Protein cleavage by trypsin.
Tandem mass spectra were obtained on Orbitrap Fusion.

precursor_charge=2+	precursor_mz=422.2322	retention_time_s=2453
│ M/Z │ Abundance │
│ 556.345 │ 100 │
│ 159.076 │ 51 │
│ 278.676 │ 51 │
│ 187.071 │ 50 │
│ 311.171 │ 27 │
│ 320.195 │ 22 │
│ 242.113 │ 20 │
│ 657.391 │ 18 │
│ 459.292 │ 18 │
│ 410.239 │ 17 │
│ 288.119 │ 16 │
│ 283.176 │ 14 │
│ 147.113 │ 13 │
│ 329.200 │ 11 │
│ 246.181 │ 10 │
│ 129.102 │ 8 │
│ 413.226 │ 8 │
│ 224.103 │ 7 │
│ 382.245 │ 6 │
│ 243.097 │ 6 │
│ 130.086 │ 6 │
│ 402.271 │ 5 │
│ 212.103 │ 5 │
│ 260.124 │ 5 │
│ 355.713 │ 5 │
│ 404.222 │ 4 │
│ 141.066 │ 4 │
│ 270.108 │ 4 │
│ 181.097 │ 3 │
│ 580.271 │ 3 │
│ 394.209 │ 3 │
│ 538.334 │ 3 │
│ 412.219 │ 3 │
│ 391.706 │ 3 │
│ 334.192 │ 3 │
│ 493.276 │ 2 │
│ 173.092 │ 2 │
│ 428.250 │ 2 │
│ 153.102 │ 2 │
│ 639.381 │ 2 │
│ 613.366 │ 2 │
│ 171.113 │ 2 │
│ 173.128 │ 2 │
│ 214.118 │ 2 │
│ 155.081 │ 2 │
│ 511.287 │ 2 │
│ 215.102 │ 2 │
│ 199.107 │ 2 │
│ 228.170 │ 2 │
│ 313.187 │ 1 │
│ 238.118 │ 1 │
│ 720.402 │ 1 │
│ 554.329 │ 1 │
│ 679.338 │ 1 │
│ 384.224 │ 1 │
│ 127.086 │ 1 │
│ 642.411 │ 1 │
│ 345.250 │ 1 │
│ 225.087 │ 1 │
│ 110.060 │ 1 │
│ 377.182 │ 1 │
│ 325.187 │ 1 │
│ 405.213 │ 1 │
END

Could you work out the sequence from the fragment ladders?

The precursor ion at m/z 422.2322 carries charge 2+, so its neutral mass is 842.450 Da.

y ladder (C-terminus first), start = water + proton (19.018):
y1 147.113: +128.095 = K
y2 246.181: +99.068 = V
y3 345.250: +99.069 = V
y4 402.271: +57.021 = G
y5 459.292: +57.021 = G
y6 556.345: +97.053 = P
y7 657.391: +101.046 = T
End of the y ladder to MH+: 186.07 = maybe W, or A + D, or E + G; order not shown

b series from the N-terminal end, starting value H+ (1.007):
b? 187.071: +186.064 = maybe W, or A + D, or E + G; order not shown
b? 288.119: +101.048 = T

What the steps support is [186.064]TPGGVVK; they leave the rest open.

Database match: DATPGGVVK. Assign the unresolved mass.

Gap 186.064 -> DA (186.064)
Calculated mass 842.450 Da; observed 842.450 Da.

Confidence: 0.99
Fragment matches: [(127.086, "int(PG-CO)"), (129.102, "y1-H2O"), (130.086, "y1-NH3"), (147.113, "y1"), (155.081, "int(PG)"), (159.076, "a2"), (171.113, "int(TP-CO)"), (173.092, "int(AT)"), (181.097, "int(TP-H2O)"), (187.071, "b2"), (199.107, "int(TP)"), (212.103, "int(PGG)"), (214.118, "int(GGV)"), (228.170, "y2-H2O"), (246.181, "y2"), (260.124, "a3"), (270.108, "b3-H2O"), (278.676, "y6++"), (288.119, "b3"), (311.171, "int(PGGV)"), (313.187, "int(GGVV)"), (320.195, "y7-H2O++"), (329.200, "y7++"), (345.250, "y3"), (355.713, "y8-H2O++"), (402.271, "y4"), (410.239, "int(PGGVV)"), (413.226, "p-H2O++"), (459.292, "y5"), (556.345, "y6"), (580.271, "b7-H2O"), (639.381, "y7-H2O"), (657.391, "y7"), (679.338, "b8-H2O")]